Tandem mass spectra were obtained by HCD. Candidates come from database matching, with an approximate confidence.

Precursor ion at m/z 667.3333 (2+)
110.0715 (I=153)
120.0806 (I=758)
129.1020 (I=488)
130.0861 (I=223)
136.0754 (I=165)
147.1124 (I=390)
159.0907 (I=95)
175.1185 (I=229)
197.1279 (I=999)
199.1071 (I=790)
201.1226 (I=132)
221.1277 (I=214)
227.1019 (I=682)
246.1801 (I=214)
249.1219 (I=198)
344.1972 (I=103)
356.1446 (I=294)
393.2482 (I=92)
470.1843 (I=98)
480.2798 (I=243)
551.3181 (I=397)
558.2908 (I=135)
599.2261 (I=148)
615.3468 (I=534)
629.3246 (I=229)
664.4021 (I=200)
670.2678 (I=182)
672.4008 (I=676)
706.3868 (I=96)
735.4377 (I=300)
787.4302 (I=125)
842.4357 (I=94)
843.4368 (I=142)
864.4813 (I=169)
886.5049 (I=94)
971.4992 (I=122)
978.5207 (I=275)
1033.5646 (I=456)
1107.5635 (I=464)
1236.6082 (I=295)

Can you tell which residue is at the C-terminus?
K, that is, lysine.

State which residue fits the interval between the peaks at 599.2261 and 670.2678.
The residue matching the gap of 71.0417 is alanine (A), residue mass 71.0371.

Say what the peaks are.
y1: 147.11
y2: 246.18
y3: 393.25
y4: 480.28
y5: 551.32
y6: 664.40
y7: 735.44
y8: 864.48
y9: 978.52
y10: 1107.56
y11: 1236.61
b2: 227.10
b3: 356.14
b4: 470.18
b5: 599.23
b6: 670.27
y1-H2O: 129.10
y1-NH3: 130.09
a2: 199.11
imm F: 120.08

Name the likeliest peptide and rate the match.
PEENEAIASFVK
Match confidence: 99%
Alternative assignments: nothing close

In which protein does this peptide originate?
Pulmonary surfactant-associated protein A1 (SFTPA1, Q8IWL2), residues 168 to 179 (shared; other genes: 1).

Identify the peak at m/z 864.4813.
The ion y8 gives the peak at m/z 864.4813; it corresponds to the last 8 residues (EAIASFVK), charge 1+.

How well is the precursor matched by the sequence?
theoretical_mz=667.3353; error=-3.1 ppm.

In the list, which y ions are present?
y1, y2, y3, y4, y5, y6, y7, y8, y9, y10 and y11.